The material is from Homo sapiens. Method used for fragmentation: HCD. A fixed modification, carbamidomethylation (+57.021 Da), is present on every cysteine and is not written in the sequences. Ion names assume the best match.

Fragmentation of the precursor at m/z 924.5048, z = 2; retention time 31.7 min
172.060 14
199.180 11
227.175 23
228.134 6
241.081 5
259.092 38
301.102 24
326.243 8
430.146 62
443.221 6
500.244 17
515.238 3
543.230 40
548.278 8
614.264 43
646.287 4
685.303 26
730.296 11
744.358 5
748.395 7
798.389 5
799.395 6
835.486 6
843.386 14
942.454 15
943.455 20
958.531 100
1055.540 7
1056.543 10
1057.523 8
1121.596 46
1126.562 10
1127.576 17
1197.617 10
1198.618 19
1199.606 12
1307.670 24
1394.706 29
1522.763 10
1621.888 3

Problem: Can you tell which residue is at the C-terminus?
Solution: It is arginine (R).

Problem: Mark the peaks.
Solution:
- a2, 199.180
- b2, 227.175
- b3, 326.243
- y5, 548.278
- y7, 748.395
- y9, 958.531
- y10, 1121.596
- y11, 1307.670
- y12, 1394.706
- y13, 1522.763

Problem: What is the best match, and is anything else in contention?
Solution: ILVQSWYPITVATNSR
Confidence: high, 99%

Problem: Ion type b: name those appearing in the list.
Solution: b2 and b3.

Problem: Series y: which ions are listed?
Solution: y5, y7, y9, y10, y11, y12 and y13.

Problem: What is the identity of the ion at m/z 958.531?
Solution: What appears at m/z 958.531 is y9, namely the last 9 residues (PITVATNSR), charge 1+.

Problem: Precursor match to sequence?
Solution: By calculation the m/z is 924.5043, which means an error of +0.5 ppm.